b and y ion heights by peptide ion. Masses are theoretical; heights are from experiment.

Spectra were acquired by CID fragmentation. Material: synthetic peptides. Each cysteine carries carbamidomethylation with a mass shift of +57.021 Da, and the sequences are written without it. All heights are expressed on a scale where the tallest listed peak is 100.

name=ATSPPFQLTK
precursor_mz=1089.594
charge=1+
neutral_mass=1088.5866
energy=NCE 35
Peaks
m=830.477;h=100 [y7]
m=917.509;h=28 [y8]
m=842.441;h=13 [b8]
m=729.357;h=9 [b7]
m=733.424;h=8 [y6]
m=943.488;h=7 [b9]
m=489.303;h=3 [y4]
m=601.298;h=3 [b6]
m=1018.557;h=2 [y9]
m=636.372;h=2 [y5]
m=454.230;h=1 [b5]
m=361.245;h=1 [y3]

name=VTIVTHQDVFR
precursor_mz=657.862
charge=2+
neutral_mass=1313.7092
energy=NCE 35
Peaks
m=902.448;h=100 [y7]
m=801.400;h=68 [y6]
m=557.804;h=58 [y9^2]
m=1001.516;h=39 [y8]
m=608.328;h=33 [y10^2]
m=421.256;h=33 [y3]
m=501.262;h=32 [y8^2]
m=894.468;h=26 [b8]
m=536.283;h=18 [y4]
m=664.341;h=18 [y5]
m=451.728;h=16 [y7^2]
m=314.207;h=12 [b3]
m=779.441;h=11 [b7]
m=322.187;h=11 [y2]
m=413.276;h=11 [b4]
m=401.204;h=10 [y6^2]
m=1114.600;h=9 [y9]
m=993.536;h=8 [b9]
m=1140.605;h=8 [b10]
m=497.272;h=7 [b9^2]
m=514.324;h=6 [b5]
m=651.382;h=4 [b6]
m=201.123;h=4 [b2]
m=326.195;h=2 [b6^2]
m=390.224;h=1 [b7^2]

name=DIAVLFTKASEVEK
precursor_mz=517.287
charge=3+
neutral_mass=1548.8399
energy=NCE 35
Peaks
m=661.372;h=100 [y12^2]
m=662.336;h=16 [y6]
m=229.118;h=9 [b2]
m=625.853;h=6 [y11^2]
m=576.319;h=5 [y10^2]
m=300.155;h=2 [b3]
m=444.763;h=2 [b8^2]
m=399.224;h=2 [b4]
m=446.243;h=1 [y8^2]
m=480.282;h=1 [b9^2]
m=591.298;h=1 [y5]
m=702.374;h=1 [b13^2]
m=659.376;h=1 [b6]
m=375.224;h=1 [y3]
m=395.719;h=1 [y7^2]
m=790.430;h=1 [y7]
m=760.424;h=1 [b7]
m=588.319;h=1 [b11^2]
m=331.671;h=1 [y6^2]
m=637.853;h=1 [b12^2]
m=888.519;h=1 [b8]
m=504.266;h=1 [y4]
m=276.155;h=1 [y2]
m=296.153;h=1 [y5^2]
m=512.308;h=1 [b5]
m=523.798;h=1 [b10^2]
m=891.478;h=1 [y8]
m=959.556;h=1 [b9]
m=1046.588;h=1 [b10]
m=1175.631;h=1 [b11]
m=147.113;h=1 [y1]
m=188.116;h=1 [y3^2]

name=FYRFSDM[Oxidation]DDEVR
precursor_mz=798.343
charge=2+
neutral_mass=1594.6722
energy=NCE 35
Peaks
m=780.319;h=100 [y6]
m=816.367;h=94 [b6]
m=518.257;h=36 [y4]
m=403.230;h=24 [y3]
m=1078.430;h=22 [b8]
m=1193.457;h=20 [b9]
m=1129.447;h=19 [y9]
m=274.187;h=12 [y2]
m=1322.499;h=9 [b10]
m=982.378;h=7 [y8]
m=467.240;h=6 [b3]
m=1421.568;h=6 [b11]
m=565.227;h=6 [y9^2]
m=633.284;h=5 [y5]
m=701.341;h=4 [b5]
m=711.288;h=4 [b11^2]
m=643.278;h=4 [y10^2]
m=539.719;h=4 [b8^2]
m=614.309;h=4 [b4]
m=661.753;h=4 [b10^2]
m=724.809;h=3 [y11^2]
m=597.232;h=2 [b9^2]
m=895.346;h=2 [y7]
m=311.139;h=2 [b2]
m=482.205;h=2 [b7^2]
m=963.403;h=1 [b7]
m=448.177;h=1 [y7^2]
m=1448.611;h=1 [y11]

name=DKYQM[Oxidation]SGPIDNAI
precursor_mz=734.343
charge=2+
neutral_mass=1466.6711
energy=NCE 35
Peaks
m=1036.477;h=100 [b9]
m=642.346;h=31 [y6]
m=682.286;h=29 [b5]
m=786.399;h=26 [y8]
m=826.340;h=25 [b7]
m=1151.504;h=22 [b10]
m=699.367;h=22 [y7]
m=769.319;h=21 [b6]
m=933.435;h=20 [y9]
m=1224.557;h=18 [y11]
m=432.209;h=17 [y4]
m=535.251;h=12 [b4]
m=633.277;h=11 [b11^2]
m=518.742;h=10 [b9^2]
m=1265.547;h=8 [b11]
m=1061.493;h=6 [y10]
m=407.193;h=4 [b3]
m=317.182;h=4 [y3]
m=676.829;h=4 [y12^2]
m=244.129;h=4 [b2]
m=576.255;h=3 [b10^2]
m=1336.584;h=2 [b12]
m=545.293;h=2 [y5]
m=923.393;h=2 [b8]
m=385.163;h=1 [b6^2]
m=462.200;h=1 [b8^2]
m=1352.651;h=1 [y12]

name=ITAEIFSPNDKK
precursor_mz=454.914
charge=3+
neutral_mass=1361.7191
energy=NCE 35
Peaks
m=625.325;h=100 [y11^2]
m=574.801;h=87 [y10^2]
m=215.139;h=13 [b2]
m=474.761;h=7 [y8^2]
m=275.208;h=6 [y2]
m=539.282;h=4 [y9^2]
m=601.330;h=4 [y5]
m=301.169;h=3 [y5^2]
m=675.371;h=3 [b6]
m=418.219;h=3 [y7^2]
m=688.362;h=3 [y6]
m=415.219;h=2 [b4]
m=528.303;h=2 [b5]
m=835.431;h=2 [y7]
m=344.685;h=2 [y6^2]
m=608.814;h=1 [b11^2]
m=147.113;h=1 [y1]
m=1088.526;h=1 [b10]
m=138.108;h=1 [y2^2]
m=762.403;h=1 [b7]
m=948.515;h=1 [y8]
m=286.176;h=1 [b3]
m=390.235;h=1 [y3]
m=504.278;h=1 [y4]
m=252.642;h=1 [y4^2]
m=1077.557;h=1 [y9]
m=859.456;h=1 [b8]
m=195.621;h=1 [y3^2]
m=973.499;h=1 [b9]

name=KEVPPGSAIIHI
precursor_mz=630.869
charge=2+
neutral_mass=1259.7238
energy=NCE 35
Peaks
m=904.525;h=100 [y9]
m=565.322;h=55 [b11^2]
m=992.578;h=37 [b10]
m=357.213;h=29 [b3]
m=452.766;h=15 [y9^2]
m=1003.594;h=15 [y10]
m=807.472;h=14 [y8]
m=879.493;h=12 [b9]
m=269.161;h=12 [y2]
m=1132.636;h=11 [y11]
m=551.319;h=6 [b5]
m=258.145;h=6 [b2]
m=608.340;h=6 [b6]
m=710.420;h=5 [y7]
m=454.266;h=4 [b4]
m=502.300;h=4 [y10^2]
m=382.245;h=4 [y3]
m=766.409;h=4 [b8]
m=495.329;h=3 [y4]
m=653.398;h=2 [y6]
m=695.372;h=2 [b7]
m=496.792;h=1 [b10^2]
m=440.250;h=1 [b9^2]
m=404.240;h=1 [y8^2]
m=1129.636;h=1 [b11]
m=327.203;h=1 [y6^2]
m=348.190;h=1 [b7^2]

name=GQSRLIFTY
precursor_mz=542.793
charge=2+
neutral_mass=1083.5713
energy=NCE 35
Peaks
m=655.389;h=100 [b6]
m=802.457;h=68 [b7]
m=430.197;h=63 [y3]
m=452.256;h=49 [b8^2]
m=283.129;h=47 [y2]
m=903.505;h=44 [b8]
m=656.365;h=26 [y5]
m=182.081;h=17 [y1]
m=899.499;h=10 [y7]
m=429.220;h=10 [b4]
m=514.282;h=6 [y8^2]
m=186.087;h=3 [b2]
m=812.466;h=2 [y6]
m=215.114;h=1 [b4^2]
m=401.732;h=1 [b7^2]
m=273.119;h=1 [b3]
m=406.737;h=1 [y6^2]
m=328.198;h=1 [b6^2]
m=543.281;h=1 [y4]